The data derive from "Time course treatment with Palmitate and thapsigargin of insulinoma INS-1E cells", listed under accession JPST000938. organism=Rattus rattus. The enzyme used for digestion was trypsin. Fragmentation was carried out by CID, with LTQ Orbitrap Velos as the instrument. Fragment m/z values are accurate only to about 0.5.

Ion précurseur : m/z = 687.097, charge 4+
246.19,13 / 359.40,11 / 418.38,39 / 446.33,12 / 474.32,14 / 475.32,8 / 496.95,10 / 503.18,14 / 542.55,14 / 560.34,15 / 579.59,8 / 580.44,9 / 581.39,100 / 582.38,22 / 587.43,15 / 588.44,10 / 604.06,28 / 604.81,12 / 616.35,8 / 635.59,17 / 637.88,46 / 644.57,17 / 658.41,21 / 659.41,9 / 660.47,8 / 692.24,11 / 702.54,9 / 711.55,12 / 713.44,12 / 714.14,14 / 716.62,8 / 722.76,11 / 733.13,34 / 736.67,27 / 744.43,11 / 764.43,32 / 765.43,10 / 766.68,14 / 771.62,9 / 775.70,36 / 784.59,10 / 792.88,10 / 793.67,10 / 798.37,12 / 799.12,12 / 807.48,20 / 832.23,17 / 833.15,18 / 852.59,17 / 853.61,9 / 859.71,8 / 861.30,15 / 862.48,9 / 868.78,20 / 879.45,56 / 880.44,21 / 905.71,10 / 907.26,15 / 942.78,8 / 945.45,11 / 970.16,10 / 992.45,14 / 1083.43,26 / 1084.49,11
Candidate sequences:
  [iTRAQ8plex]-IYPEEM[Oxidation]IQTGISAIDGM[Oxidation]NSIAR | very high
Modified residues: an iTRAQ 8-plex tag on the N-terminus, oxidation on M6 and oxidation on M17; Elemental formula: C110[13C]7H193N30[15N]O40S2; Calculated mass: 2744.3668 Da; Cleavages seen: 15 of 21; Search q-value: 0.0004; Residues whose order the peaks leave open: P3-E4, T9-I11, S12-A13, G16-M17, A21-R22
Peak assignments:
m/z 581.39: b2
m/z 879.45: y8
m/z 418.38: b1
m/z 775.70: y15++
m/z 764.43: y7
m/z 1083.43: b6 or y20++
m/z 582.38: b2 M+1
m/z 880.44: y8 M+1
m/z 807.48: b4
m/z 833.15: b12-H2O++
m/z 832.23: y16++
m/z 560.34: y5
m/z 992.45: y9
m/z 246.19: y2
m/z 798.37: b11++
m/z 446.33: y4
m/z 711.55: y14++
m/z 359.40: y3
m/z 765.43: y7 M+1
m/z 496.95: y9++
m/z 970.16: y18++
m/z 905.71: y17++